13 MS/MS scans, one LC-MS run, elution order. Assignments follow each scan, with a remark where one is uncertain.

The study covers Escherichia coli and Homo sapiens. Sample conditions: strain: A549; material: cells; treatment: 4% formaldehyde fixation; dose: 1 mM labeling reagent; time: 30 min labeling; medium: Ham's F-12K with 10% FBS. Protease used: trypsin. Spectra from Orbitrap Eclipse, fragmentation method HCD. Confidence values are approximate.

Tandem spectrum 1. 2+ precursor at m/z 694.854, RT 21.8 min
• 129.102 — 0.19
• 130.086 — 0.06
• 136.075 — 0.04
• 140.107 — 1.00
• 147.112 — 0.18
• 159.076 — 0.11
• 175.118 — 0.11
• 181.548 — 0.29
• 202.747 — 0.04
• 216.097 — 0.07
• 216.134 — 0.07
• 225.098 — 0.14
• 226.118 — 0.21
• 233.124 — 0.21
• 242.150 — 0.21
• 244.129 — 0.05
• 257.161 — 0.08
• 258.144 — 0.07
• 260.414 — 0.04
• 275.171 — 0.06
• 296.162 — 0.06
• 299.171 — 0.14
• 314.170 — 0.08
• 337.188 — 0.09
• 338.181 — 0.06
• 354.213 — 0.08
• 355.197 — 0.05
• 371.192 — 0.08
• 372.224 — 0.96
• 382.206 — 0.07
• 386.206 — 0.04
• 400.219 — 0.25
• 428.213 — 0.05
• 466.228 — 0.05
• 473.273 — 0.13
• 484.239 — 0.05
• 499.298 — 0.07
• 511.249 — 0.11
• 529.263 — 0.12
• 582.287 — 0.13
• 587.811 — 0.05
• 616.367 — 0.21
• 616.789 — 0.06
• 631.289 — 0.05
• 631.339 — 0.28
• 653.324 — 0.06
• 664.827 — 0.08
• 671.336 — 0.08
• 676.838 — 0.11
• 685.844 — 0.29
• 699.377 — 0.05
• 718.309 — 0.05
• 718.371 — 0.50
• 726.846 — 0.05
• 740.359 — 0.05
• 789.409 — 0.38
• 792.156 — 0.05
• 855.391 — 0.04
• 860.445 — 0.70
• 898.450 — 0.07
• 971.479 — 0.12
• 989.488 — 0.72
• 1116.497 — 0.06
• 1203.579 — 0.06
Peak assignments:
y1 +K	147.112
y2 +Q	275.171
y3 +P	372.224
y4 +T	473.273
y6 +GT	631.339
y7 +S	718.371
y8 +A	789.409
y9 +A	860.445
y10 +E	989.488
b2 +TG	159.076
b3 +G	216.097
b4 +K[Propionyl]	400.219
b5 +E	529.263
b7 +AA	671.336
y1-H2O	129.102
y1-NH3	130.086
y2-H2O	257.161
y2-NH3	258.144
y3-H2O	354.213
y3-NH3	355.197
y8-H2O^2+	386.206
y10-H2O	971.479
b4-H2O	382.206
b5-H2O	511.249
b6-H2O	582.287
b7-H2O	653.324
b8-H2O	740.359
prec-H2O^2+	685.844
int(PQ)	226.118
int(GK[Propionyl])	242.150
int(K[Propionyl]E-H2O)	296.162
int(GGK[Propionyl])	299.171
int(K[Propionyl]E)	314.170
int(GK[Propionyl]E)	371.192
int(GGK[Propionyl]E)	428.213
Peptide matches:
1. TGGK[Propionyl]EAASGTTPQK, probability 90%
Intensity explained: 67%
Backbone bonds with an ion: 11 of 13
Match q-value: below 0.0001
Organism: Homo sapiens

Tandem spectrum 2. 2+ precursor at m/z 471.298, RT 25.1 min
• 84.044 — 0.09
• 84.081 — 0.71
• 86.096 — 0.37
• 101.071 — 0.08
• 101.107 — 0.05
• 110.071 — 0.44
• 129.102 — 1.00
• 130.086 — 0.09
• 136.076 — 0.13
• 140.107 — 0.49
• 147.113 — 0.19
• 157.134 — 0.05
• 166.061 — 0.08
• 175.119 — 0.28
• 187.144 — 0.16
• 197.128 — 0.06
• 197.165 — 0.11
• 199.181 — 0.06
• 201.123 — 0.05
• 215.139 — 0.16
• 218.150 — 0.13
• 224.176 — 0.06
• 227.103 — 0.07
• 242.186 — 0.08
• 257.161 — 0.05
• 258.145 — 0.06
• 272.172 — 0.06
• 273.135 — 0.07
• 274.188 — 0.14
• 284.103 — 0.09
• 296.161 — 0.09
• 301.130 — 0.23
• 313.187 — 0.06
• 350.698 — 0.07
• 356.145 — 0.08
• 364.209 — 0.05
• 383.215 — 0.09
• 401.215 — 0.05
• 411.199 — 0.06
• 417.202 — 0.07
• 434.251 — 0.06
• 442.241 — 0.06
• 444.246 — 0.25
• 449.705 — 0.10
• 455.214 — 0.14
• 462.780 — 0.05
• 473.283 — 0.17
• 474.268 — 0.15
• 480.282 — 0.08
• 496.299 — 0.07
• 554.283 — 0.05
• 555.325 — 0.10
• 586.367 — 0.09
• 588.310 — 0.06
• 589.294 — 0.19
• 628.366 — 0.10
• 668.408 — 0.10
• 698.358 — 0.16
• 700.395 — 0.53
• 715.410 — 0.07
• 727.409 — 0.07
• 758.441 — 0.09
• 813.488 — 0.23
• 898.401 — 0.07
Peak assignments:
y1 +R	175.119
y4 +GGK[Propionyl]	473.283
y5 +I	586.367
y7 +LN	813.488
b2 +KL	242.186
b2-H2O	224.176
a1	101.107
prec-NH3^2+	462.780
imm K-NH3	84.081
imm L/I	86.096
Peptide matches:
1. KLNIGGK[Propionyl]R, probability 40%

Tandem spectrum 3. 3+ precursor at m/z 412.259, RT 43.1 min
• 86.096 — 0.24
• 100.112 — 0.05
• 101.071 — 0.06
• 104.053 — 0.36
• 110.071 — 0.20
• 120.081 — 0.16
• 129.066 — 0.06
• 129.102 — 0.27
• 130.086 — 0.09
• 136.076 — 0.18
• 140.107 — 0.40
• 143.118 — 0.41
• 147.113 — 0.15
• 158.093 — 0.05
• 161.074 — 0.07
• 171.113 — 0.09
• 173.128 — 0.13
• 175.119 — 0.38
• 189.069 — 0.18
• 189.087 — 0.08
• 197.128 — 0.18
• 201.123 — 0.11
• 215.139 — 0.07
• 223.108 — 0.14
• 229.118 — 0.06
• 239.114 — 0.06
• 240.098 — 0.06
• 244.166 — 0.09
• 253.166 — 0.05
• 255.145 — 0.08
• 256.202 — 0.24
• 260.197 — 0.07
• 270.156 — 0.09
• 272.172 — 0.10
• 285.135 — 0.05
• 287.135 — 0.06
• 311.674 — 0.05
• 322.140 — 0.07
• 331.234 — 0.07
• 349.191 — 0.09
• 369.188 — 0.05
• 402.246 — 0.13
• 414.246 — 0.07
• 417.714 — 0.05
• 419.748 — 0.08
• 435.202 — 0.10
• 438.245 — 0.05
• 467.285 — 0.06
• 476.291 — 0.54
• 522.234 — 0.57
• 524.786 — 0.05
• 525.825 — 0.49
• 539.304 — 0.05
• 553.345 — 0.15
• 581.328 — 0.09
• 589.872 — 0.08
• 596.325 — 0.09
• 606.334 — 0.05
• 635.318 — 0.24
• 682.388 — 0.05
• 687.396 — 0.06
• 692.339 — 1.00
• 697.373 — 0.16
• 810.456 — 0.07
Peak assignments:
y1 +R	175.119
y2 +P	272.172
y4 +PK[Propionyl]	553.345
y5 +E	682.388
y6^2+ +R	419.748
y7^2+ +I	476.291
y8^2+ +V	525.825
y1-NH3	158.093
y2-NH3	255.145
y7-H2O^2+	467.285
a2	256.202
imm L/I	86.096
Peptide matches:
1. K[Propionyl]VIREPK[Propionyl]PR, probability 85%
Intensity explained: 25%
Backbone bonds with an ion: 7 of 8
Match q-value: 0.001
Organism: Homo sapiens

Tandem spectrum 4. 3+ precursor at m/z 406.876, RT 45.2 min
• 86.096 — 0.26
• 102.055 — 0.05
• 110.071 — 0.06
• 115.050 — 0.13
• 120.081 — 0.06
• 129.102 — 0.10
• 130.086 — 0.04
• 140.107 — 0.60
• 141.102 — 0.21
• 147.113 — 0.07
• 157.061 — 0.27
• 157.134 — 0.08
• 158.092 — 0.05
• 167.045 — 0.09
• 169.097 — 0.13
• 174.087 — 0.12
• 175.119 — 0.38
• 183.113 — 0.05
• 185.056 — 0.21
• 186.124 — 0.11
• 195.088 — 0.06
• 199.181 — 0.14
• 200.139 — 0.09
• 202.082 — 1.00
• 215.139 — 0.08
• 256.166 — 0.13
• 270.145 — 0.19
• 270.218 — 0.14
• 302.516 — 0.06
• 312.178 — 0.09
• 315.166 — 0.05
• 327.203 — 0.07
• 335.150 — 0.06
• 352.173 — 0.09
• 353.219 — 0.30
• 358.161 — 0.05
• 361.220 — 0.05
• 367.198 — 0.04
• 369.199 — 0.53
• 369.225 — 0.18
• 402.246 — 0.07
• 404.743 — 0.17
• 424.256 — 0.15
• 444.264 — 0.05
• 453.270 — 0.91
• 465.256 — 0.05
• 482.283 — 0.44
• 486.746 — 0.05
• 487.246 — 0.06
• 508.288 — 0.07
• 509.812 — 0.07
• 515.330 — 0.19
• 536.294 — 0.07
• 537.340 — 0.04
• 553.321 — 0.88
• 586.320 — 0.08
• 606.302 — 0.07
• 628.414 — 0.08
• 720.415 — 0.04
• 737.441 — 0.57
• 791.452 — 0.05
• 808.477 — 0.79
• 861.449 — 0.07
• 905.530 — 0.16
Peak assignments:
y1 +R	175.119
y2 +C[Carbamidomethyl]	335.150
y4 +SK[Propionyl]	606.302
b3 +VEE	358.161
y1-NH3	158.092
y8-H2O^2+	486.746
y8-NH3^2+	487.246
imm L/I	86.096
imm E	102.055
Peptide matches:
1. VEEIAASK[Propionyl]C[Carbamidomethyl]R, probability 40%

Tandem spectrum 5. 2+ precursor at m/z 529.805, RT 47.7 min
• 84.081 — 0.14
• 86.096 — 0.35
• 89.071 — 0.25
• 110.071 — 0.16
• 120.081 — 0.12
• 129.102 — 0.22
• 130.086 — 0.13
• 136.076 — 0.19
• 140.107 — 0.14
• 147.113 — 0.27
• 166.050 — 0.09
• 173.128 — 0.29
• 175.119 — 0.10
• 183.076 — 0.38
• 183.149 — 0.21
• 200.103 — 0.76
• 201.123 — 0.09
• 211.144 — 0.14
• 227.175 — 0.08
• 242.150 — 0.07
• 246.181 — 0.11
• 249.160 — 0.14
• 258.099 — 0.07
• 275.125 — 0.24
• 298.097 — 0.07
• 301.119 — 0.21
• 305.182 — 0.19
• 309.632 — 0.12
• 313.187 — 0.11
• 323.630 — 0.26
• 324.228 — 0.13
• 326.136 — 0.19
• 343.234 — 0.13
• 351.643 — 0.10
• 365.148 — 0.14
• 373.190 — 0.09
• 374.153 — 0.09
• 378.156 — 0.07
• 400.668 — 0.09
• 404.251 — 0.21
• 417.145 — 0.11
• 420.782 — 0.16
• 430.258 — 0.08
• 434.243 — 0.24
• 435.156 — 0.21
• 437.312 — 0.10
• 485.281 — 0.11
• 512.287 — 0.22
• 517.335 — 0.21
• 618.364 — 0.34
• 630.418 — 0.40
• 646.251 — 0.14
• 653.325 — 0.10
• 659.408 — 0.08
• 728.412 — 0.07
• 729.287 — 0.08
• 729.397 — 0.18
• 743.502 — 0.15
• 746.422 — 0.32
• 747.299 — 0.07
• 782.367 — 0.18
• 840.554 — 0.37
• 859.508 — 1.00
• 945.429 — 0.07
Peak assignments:
y1 +K	147.113
y2 +V	246.181
y4 +GM	434.243
y5 +K[Propionyl]	618.364
y6 +Q	746.422
y7 +L	859.508
y7^2+	430.258
b2 +AQ	200.103
b3 +L	313.187
y1-H2O	129.102
y1-NH3	130.086
y6-NH3	729.397
b2-NH3	183.076
int(K[Propionyl]GM)	373.190
imm K-NH3	84.081
imm L/I	86.096
Peptide matches:
1. AQLQK[Propionyl]GMVK, probability 90%
Intensity explained: 40%
Backbone bonds with an ion: 6 of 8
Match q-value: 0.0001
Organism: Homo sapiens

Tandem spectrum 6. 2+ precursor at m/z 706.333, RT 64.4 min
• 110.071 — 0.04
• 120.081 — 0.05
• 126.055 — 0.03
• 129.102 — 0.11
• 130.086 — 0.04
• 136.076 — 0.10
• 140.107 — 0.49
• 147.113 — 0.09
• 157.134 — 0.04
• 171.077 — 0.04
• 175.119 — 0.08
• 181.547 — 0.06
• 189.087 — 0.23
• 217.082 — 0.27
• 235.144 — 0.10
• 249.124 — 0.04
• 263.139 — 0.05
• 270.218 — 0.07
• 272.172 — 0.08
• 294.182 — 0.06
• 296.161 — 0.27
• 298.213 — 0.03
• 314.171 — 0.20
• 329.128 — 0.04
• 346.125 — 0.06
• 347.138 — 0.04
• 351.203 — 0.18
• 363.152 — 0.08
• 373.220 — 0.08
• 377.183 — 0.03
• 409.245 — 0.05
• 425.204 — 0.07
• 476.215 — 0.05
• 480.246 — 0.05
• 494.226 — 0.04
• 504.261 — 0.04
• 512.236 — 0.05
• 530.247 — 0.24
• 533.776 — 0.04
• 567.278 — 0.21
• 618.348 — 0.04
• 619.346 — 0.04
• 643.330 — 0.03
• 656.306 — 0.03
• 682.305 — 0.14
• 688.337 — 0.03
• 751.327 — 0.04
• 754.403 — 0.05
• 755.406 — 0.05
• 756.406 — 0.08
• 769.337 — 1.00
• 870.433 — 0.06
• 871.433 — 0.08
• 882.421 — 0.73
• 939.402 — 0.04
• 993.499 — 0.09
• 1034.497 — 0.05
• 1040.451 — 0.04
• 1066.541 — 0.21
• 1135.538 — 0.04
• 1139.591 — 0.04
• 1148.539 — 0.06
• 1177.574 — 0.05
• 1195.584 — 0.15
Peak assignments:
y1 +K	147.113
y2 +F	294.182
y3 +G	351.203
y4 +E	480.246
y5 +S	567.278
y6 +D	682.305
y7 +S	769.337
y8 +I	882.421
y9 +K[Propionyl]	1066.541
y9^2+	533.776
y10 +E	1195.584
b2 +SE	217.082
b3 +E	346.125
b4 +K[Propionyl]	530.247
b5 +I	643.330
y1-H2O	129.102
y1-NH3	130.086
y7-H2O	751.327
y10-H2O	1177.574
b4-H2O	512.236
a2	189.087
int(K[Propionyl]I-CO)	270.218
int(EK[Propionyl]-H2O)	296.161
int(K[Propionyl]I)	298.213
int(EK[Propionyl])	314.171
imm F	120.081
Peptide matches:
1. SEEK[Propionyl]ISDSEGFK, probability 90%
Intensity explained: 65%
Backbone bonds with an ion: 10 of 11
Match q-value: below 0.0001
Organism: Homo sapiens

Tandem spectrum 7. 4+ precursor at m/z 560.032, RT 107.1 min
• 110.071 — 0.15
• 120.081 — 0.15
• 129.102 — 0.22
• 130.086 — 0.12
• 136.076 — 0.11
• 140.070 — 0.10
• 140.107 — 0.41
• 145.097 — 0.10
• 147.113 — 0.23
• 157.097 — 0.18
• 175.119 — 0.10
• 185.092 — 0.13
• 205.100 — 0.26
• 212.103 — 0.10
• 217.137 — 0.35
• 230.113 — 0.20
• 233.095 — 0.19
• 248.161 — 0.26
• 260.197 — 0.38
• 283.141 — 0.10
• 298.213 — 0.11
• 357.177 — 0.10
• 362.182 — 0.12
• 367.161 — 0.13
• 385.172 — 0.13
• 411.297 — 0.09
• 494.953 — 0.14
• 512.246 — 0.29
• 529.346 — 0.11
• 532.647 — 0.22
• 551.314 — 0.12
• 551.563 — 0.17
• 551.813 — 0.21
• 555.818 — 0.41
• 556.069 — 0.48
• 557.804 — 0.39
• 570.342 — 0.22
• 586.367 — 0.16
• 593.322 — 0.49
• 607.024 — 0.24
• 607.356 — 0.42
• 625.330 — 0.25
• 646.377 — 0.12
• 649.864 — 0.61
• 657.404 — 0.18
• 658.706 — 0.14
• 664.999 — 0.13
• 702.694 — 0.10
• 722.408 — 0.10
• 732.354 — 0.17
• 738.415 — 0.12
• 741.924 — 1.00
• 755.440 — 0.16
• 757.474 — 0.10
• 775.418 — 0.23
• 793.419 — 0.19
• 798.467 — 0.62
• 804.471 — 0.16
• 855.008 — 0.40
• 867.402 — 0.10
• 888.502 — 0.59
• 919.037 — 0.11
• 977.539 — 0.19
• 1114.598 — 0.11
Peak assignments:
y1 +K	147.113
y2 +I	260.197
y6	722.408
y16^3+	664.999
y17^3+ +L	702.694
y1-H2O	129.102
y1-NH3	130.086
a2	217.137
imm H	110.071
imm F	120.081
imm Y	136.076
Peptide matches:
1. MLK[Propionyl]DKFNEC[Carbamidomethyl]GHVLYADIK, probability 25%
2. MLKDK[Propionyl]FNEC[Carbamidomethyl]GHVLYADIK, probability 15%

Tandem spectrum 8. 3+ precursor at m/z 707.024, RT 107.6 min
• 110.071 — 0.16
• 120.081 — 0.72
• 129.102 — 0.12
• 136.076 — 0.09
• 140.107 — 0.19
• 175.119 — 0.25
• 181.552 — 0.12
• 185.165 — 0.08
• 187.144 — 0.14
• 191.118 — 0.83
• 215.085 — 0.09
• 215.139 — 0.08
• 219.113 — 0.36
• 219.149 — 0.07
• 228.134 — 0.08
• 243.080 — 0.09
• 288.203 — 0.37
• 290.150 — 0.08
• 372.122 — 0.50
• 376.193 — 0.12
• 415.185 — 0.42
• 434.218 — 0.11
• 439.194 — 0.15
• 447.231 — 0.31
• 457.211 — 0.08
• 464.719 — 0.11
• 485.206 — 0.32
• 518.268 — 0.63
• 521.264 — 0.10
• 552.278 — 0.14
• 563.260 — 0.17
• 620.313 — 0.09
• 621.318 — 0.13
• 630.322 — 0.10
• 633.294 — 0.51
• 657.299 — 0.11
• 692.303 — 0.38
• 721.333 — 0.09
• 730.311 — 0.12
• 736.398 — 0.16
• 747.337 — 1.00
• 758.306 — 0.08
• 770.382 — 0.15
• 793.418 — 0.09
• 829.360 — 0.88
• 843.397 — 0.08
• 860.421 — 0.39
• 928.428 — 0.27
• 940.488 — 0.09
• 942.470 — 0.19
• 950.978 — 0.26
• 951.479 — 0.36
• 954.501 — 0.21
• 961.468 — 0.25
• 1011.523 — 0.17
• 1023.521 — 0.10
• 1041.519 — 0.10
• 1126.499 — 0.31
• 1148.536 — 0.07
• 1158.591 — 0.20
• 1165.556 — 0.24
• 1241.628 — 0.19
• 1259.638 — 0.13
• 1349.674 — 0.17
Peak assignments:
y1 +R	175.119
y3 +NS	376.193
y4 +A	447.231
y5 +A	518.268
y6 +D	633.294
y7 +N	747.337
y8 +L	860.421
y9 +T	961.468
y11 +GF	1165.556
y12 +K[Propionyl]	1349.674
y17^2+	950.978
b2 +AF	219.113
b3 +A	290.150
b6 +ETH	657.299
b7 +I	770.382
b8 +K[Propionyl]	954.501
b9 +G	1011.523
b10 +F	1158.591
b11 +T	1259.638
b11^2+	630.322
y7-NH3	730.311
y8-NH3	843.397
y11-NH3	1148.536
y17-NH3^2+	942.470
b11-H2O	1241.628
b11-H2O^2+	621.318
a2	191.118
int(TL-CO)	187.144
int(TL)	215.139
int(LN)	228.134
int(AETH)	439.194
imm H	110.071
imm F	120.081
y17^2+ iso1	951.479
Peptide matches:
1. AFAETHIK[Propionyl]GFTLNDAANSR, probability 90%
Intensity explained: 61%
Backbone bonds with an ion: 14 of 18
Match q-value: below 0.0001
Organism: Homo sapiens

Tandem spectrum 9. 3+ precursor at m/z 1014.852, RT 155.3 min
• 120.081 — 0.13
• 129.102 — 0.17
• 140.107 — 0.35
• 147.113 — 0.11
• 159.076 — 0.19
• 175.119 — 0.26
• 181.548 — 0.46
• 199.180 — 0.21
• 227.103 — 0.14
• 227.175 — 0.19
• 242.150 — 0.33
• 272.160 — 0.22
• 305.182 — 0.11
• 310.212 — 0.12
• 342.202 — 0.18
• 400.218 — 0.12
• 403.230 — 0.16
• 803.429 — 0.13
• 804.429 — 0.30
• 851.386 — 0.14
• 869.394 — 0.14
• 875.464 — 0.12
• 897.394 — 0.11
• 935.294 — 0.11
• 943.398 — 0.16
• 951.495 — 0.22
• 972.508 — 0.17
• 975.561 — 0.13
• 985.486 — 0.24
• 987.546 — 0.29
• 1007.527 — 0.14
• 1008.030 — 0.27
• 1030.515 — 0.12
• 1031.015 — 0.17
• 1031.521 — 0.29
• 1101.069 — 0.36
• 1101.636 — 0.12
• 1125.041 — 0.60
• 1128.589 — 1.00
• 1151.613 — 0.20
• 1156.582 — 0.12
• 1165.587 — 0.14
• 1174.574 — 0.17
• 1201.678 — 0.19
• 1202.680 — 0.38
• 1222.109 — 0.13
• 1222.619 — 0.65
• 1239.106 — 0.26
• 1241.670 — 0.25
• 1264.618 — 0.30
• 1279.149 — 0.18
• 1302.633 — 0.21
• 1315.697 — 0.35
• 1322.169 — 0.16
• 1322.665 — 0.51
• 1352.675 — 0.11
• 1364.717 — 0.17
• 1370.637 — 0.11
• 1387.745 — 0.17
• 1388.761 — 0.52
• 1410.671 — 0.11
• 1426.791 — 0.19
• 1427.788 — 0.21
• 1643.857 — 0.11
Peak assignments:
y1 +R	175.119
y3 +VE	403.230
y6 +TK[Propionyl]D	803.429
y9 +PEV	1128.589
y10 +L	1241.670
y12 +GK	1426.791
y18^2+	1007.527
y21^2+ +NEW	1222.109
y23^2+ +SI	1322.169
b2 +SA	159.076
b3 +L	272.160
b4 +Q	400.218
y20-NH3^2+	1156.582
y18^2+ iso1	1008.030
y12 iso1	1427.788
Peptide matches:
1. SALQSINEWAAQTTDGKLPEVTK[Propionyl]DVER, probability 35%

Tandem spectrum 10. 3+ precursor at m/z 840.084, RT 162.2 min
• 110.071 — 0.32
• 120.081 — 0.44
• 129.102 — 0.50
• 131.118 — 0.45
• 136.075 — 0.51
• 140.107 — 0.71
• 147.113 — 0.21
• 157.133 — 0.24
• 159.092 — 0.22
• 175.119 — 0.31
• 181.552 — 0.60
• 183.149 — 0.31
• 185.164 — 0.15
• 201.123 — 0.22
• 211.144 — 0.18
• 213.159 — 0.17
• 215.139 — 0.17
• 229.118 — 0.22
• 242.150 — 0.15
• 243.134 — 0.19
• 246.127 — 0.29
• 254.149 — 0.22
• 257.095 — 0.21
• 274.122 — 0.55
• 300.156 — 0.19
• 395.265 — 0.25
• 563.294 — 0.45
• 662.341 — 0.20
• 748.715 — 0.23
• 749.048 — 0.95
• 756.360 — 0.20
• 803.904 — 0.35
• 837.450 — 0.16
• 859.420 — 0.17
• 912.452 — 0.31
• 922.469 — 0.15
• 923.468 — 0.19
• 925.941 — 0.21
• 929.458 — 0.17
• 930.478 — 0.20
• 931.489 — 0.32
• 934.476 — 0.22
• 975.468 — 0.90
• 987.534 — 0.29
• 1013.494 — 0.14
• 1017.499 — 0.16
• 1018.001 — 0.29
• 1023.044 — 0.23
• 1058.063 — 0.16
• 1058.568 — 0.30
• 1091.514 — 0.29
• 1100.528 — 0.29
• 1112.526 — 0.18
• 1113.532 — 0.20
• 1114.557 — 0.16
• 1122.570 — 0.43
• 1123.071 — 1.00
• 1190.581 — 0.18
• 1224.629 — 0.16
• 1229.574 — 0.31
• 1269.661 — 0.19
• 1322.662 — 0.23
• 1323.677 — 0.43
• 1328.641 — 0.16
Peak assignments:
y1 +R	175.119
y5	563.294
y8 +PWE	975.468
y9 +H	1112.526
y11 +PI	1322.662
y16^2+	1018.001
y18^2+ +PL	1123.071
y18^3+	749.048
b2 +LC[Carbamidomethyl]	274.122
y18-NH3^2+	1114.557
a2	246.127
imm H	110.071
imm F	120.081
imm W	159.092
y9 iso1	1113.532
Peptide matches:
1. LC[Carbamidomethyl]PLK[Carbamidomethyl]DEPWPIHPWEPGSFR, probability 30%

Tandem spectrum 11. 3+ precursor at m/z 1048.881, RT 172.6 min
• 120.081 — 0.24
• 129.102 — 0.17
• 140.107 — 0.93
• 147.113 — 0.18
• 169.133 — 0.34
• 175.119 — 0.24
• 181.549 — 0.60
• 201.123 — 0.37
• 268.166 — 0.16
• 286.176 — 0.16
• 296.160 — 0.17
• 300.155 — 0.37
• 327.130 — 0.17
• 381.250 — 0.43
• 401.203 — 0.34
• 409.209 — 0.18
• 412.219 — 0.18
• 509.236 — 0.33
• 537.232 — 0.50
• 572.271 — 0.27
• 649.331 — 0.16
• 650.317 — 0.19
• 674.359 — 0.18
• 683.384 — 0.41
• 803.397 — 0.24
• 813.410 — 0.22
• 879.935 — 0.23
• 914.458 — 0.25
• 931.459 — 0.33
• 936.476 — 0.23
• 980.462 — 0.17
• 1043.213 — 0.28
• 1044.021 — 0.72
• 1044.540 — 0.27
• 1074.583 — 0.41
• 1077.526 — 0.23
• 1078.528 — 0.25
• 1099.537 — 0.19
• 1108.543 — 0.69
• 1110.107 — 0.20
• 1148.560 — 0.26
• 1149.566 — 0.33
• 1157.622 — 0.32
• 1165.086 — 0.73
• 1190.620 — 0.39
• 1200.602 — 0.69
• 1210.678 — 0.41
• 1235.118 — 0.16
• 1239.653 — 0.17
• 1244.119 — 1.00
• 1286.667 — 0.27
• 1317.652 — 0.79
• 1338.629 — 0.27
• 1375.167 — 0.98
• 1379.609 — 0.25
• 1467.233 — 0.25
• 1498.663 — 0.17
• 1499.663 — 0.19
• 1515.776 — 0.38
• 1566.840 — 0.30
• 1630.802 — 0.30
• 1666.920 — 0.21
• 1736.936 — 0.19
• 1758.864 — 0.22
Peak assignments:
y1 +K	147.113
y6	683.384
y10	1210.678
y13 +DQL	1566.840
y15 +AV	1736.936
y19^2+	1074.583
y20^2+ +A	1110.107
y22^2+ +VC[Carbamidomethyl]	1239.653
y1-H2O	129.102
y4-NH3^2+	201.123
b6-NH3	537.232
b7-H2O	649.331
b7-NH3	650.317
b10-NH3	980.462
prec-NH3^3+	1043.213
Peptide matches:
1. QGN[Deamidated]GPVLVC[Carbamidomethyl]APSNIAVDQLTEK[Propionyl]IHQTGLK, probability 40%

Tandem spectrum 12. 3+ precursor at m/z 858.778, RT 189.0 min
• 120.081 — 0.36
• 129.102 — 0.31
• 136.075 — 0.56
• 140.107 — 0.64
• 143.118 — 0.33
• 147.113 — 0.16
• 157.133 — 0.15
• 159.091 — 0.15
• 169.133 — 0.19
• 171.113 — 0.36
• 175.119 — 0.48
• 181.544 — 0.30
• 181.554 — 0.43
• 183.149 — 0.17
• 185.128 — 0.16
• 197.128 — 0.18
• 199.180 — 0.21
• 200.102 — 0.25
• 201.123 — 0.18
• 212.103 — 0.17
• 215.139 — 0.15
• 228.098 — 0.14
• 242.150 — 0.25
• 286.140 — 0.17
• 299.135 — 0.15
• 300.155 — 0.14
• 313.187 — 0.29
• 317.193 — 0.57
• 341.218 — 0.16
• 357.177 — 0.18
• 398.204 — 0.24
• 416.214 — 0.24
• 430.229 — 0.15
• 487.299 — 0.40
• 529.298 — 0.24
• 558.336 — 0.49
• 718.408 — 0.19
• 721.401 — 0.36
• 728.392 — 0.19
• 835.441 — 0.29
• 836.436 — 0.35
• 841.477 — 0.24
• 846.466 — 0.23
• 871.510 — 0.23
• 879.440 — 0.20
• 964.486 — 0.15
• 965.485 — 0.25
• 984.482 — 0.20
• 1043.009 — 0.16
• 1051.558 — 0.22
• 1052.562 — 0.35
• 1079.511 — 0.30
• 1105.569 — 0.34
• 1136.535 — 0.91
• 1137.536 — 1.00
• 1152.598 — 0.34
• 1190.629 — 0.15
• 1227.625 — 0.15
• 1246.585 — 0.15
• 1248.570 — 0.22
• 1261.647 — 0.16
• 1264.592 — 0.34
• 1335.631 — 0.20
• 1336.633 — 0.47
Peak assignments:
y1 +R	175.119
y3 +AA	317.193
y5 +GI	487.299
y6 +A	558.336
y7 +Y	721.401
y8 +N	835.441
y9 +E	964.486
y10 +N[Deamidated]	1079.511
y11 +G	1136.535
y12 +Q	1264.592
y13 +A	1335.631
b2 +AV	171.113
b5 +SSA	416.214
b6 +I	529.298
b8 +AQ	728.392
b9 +L	841.477
y12-H2O	1246.585
b5-H2O	398.204
a2	143.118
int(AGI)	242.150
int(GEV)	286.140
int(LGE)	300.155
int(IAQ)	313.187
int(GEVA)	357.177
imm Y	136.075
y11 iso1	1137.536
Peptide matches:
1. AVSSAIAQLLGEVAQGN[Deamidated]ENYAGIAAR, probability 90%
2. AVSSAIAQLLGEVAQGNEN[Deamidated]YAGIAAR, probability 5%
Intensity explained: 50%
Backbone bonds with an ion: 16 of 25
Organism: Homo sapiens

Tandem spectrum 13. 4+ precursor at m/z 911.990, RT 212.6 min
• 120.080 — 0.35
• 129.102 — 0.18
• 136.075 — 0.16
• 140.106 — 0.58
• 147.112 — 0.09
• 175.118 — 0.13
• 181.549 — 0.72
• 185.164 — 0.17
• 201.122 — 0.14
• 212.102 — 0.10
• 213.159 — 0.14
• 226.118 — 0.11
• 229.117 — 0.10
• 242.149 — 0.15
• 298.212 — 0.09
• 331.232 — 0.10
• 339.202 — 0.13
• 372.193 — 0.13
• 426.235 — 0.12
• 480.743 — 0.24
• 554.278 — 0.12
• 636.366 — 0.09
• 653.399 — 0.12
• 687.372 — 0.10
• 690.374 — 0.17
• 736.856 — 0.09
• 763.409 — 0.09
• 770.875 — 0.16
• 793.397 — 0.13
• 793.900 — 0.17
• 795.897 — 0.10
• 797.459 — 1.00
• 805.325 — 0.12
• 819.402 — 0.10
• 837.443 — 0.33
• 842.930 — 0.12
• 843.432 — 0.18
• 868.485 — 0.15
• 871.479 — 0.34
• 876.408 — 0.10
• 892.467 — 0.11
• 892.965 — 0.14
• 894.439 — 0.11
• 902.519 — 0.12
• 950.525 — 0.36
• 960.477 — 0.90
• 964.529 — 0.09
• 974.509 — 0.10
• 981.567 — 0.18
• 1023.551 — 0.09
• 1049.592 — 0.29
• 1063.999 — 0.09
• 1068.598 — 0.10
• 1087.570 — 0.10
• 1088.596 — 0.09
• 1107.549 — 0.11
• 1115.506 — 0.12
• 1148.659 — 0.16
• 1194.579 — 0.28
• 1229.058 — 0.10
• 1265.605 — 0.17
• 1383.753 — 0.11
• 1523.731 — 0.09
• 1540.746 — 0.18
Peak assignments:
y1 +K	147.112
y3 +AI	331.232
y9	960.477
y9^2+	480.743
y10 +F	1107.549
y10^2+	554.278
y11 +S	1194.579
y12 +A	1265.605
y20^2+	1087.570
b3 +LAL	298.212
b6 +NQI	653.399
b8 +SQ	868.485
b9 +I	981.567
b10 +S	1068.598
b12 +MK[Propionyl]	1383.753
y1-H2O	129.102
b6-NH3	636.366
b9-NH3	964.529
int(PQL)	339.202
int(SPQL)	426.235
imm F	120.080
Peptide matches:
1. LALNQISQISMK[Propionyl]SPQLILVNMASFPEC[Carbamidomethyl]TAAAIK with an M+1 precursor, probability 40%